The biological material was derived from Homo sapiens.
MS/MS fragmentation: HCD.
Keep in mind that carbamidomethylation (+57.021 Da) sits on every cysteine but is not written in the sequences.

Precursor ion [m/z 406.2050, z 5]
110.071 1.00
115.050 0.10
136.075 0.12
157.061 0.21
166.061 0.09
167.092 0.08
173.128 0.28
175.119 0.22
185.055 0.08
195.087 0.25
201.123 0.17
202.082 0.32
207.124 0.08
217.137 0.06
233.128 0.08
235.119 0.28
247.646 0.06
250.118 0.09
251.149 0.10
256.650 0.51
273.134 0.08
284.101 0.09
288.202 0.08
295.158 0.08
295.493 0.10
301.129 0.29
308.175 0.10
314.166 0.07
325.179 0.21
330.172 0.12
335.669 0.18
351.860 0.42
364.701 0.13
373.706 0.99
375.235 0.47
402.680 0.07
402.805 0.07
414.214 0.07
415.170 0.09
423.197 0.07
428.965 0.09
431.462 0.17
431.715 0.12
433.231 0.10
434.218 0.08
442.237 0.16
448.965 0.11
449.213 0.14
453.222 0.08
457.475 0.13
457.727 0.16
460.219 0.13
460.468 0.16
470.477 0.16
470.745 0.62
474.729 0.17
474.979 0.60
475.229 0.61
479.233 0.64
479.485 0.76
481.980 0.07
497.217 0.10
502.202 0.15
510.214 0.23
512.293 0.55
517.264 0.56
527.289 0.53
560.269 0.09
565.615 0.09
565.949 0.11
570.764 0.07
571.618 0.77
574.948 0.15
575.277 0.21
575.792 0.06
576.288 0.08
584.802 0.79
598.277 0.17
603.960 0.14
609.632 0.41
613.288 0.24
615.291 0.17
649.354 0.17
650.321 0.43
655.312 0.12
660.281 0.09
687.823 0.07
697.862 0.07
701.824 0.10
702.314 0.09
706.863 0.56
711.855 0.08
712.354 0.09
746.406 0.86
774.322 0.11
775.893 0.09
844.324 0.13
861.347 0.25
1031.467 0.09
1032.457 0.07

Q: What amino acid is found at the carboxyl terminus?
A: The residue is arginine (R).

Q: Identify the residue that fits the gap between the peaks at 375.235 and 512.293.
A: The interval measures 137.058 and matches histidine (H), residue mass 137.059.

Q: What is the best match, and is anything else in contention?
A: LSNYHLMDLGHPHHSIR
Assignment confidence: 99%

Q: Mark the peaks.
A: y1 175.12; y2 288.20; y3 375.24; y4 512.29; y4++ 256.65; y5 649.35; y5++ 325.18; y6 746.41; y6++ 373.71; y7++ 442.24; y7+++ 295.16; y8++ 470.75; y8+++ 314.17; y9++ 527.29; y9+++ 351.86; y10++ 584.80; y11++ 650.32; y12++ 706.86; y13+++ 517.26; y14+++ 571.62; y15+++ 609.63; b2 201.12; b5 615.29; b12+++ 460.22; y4-H2O++ 247.65; y6-H2O++ 364.70; y7-H2O++ 433.23; y10-H2O++ 575.79; y10-NH3++ 576.29; y12-H2O++ 697.86; a2 173.13; precursor-NH3^5 402.81; internal GH-CO 167.09; internal GH 195.09; internal SN 202.08; internal HP-CO 207.12; internal HP 235.12; internal HL 251.15; internal YH-CO 273.13; internal YH 301.13; internal YHL 414.21; internal NYH 415.17; internal DLGH 423.20; internal HLMD 497.22; internal SNYH 502.20; immonium H 110.07; immonium Y 136.08